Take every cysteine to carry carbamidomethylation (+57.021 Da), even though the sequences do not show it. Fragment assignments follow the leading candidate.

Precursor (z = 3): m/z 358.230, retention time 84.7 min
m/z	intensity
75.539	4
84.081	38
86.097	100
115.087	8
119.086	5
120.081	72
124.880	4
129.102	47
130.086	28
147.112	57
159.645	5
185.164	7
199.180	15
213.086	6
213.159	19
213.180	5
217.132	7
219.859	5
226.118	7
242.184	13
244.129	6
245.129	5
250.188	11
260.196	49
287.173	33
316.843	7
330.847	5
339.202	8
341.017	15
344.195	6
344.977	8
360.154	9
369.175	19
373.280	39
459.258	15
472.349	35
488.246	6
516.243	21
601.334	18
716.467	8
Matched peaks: 147.112 = y(1)+ | 260.196 = y(2)+ | 373.280 = y(3)+ | 472.349 = y(4)+ | 716.467 = y(6)+ | 242.184 = b(2)+ | 601.334 = b(5)+ | 129.102 = y(1)-H2O+ | 130.086 = y(1)-NH3+ | 339.202 = b(3)-H2O+ | 185.164 = internal VL-CO | 213.086 = internal DP | 213.159 = internal VL | 217.132 = internal PF-CO | 244.129 = internal KD | 245.129 = internal PF | 344.195 = internal PFV | 360.154 = internal DPF | 488.246 = internal KDPF | 84.081 = imm. K-NH3 | 86.097 = imm. L/I | 120.081 = imm. F
Sequences that fit:
1. IKDPFVLLK [confident]
Mods: none | Matched intensity: 75% | Bond coverage: 6 of 8 | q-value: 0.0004 | From protein: DNA integrity scanning protein DisA (disA, A0ABN3ZKN8) | Measured neutral mass: 1071.668 Da | Order taken from the database: I1-K2, P4-F5

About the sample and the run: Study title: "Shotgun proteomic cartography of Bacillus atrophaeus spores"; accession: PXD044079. Species sampled: Bacillus atrophaeus ATCC 9372. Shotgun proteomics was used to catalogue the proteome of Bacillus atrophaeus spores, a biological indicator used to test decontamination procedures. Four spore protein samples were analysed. Conditions of this sample: strain: ATCC 9372; material: spores; extract: SDS-PAGE single band, trypsin digest. The peptides result from digestion with trypsin. Instrument = Q Exactive HF.